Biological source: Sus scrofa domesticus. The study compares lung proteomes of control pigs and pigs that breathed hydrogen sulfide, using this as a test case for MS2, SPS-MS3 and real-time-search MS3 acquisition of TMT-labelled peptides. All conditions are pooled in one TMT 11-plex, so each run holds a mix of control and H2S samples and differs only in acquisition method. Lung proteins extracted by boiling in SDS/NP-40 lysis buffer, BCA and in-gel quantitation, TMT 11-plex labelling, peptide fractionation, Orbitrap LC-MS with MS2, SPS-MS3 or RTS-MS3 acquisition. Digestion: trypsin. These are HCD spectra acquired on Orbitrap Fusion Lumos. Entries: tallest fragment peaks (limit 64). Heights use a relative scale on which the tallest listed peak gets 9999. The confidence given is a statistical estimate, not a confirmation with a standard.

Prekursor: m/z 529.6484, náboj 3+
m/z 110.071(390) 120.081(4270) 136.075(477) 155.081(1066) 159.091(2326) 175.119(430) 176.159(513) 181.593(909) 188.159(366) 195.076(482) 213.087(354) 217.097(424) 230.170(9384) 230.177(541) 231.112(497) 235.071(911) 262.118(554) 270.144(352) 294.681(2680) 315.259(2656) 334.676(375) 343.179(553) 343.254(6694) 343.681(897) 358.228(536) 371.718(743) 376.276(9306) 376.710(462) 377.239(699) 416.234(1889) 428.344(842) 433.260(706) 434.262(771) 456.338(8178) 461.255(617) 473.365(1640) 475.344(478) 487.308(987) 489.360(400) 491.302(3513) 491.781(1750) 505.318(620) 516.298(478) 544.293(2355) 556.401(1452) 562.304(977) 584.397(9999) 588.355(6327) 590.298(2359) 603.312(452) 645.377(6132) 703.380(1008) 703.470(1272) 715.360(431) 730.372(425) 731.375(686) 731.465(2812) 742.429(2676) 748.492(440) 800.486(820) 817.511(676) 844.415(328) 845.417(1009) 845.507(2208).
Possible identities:
1. [+229.1629]-IIQFNPGPDK[+229.1629] 0.99
Modifications: a TMT 6/10/11-plex tag on the N-terminus and a TMT 6/10/11-plex tag on K10
Monoisotopic mass: 1585.9234 Da
Mass error: -0.0 ppm
Bond coverage: 9 of 9
Observed mass: 1585.923 Da
Residues whose order the peaks leave open: none
Peak labels: {"120.081": "immonium F", "155.081": "internal-PG", "213.087": "internal-PD", "230.170": "intact tag", "262.118": "internal-FN", "294.681": "y3++", "315.259": "a1", "343.254": "b1", "371.718": "y5++", "376.276": "y1", "428.344": "a2", "456.338": "b2", "491.302": "y2", "556.401": "a3", "584.397": "b3", "588.355": "y3", "645.377": "y4", "703.470": "a4", "731.465": "b4", "742.429": "y5", "817.511": "a5", "845.507": "b5"}